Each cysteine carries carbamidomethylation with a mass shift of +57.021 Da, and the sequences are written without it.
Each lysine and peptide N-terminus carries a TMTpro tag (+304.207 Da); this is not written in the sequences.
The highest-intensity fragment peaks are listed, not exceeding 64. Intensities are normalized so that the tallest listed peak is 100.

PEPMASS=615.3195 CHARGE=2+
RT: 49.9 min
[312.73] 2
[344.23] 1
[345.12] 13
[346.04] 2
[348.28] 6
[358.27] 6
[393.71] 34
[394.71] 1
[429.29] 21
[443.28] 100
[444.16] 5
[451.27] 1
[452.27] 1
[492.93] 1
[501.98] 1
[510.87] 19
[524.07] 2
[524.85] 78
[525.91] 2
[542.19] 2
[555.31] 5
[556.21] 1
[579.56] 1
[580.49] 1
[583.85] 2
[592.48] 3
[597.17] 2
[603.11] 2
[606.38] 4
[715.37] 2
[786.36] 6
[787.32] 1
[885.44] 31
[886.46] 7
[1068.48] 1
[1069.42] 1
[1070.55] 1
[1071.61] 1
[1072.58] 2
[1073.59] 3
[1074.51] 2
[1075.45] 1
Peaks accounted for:
345.12,y2
444.16,y3
555.31,b2
715.37,b3
786.36,b4
393.71,b4(2+)
885.44,b5
443.28,b5(2+)
524.85,b6(2+)
606.38,p-H2O(2+)
556.21,b2 13C
787.32,b4 13C
886.46,b5 13C
Match: HLCAVYY, probability 98%
Mods: only the fixed ones; Matched intensity: 76%; Cleavages seen: 5 of 6; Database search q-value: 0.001; Taxon: Homo sapiens; Cleavage: one end was not made by the enzyme; Residues the ladder does not order: H1-L2

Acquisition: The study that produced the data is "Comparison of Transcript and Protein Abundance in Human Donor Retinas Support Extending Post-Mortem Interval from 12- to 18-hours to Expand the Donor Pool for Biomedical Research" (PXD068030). The biological source of the sample is Homo sapiens. The sample: material: retina (macular punch inferior to fovea); mixed in multiplex: post-mortem interval 12 h and 18 h, 7 donors; fraction: high pH fraction 23% acetonitrile. Enzyme: trypsin. Instrument = Orbitrap Eclipse; fragmentation = CID. Fragments were measured at unit resolution, so match them within 0.5 m/z.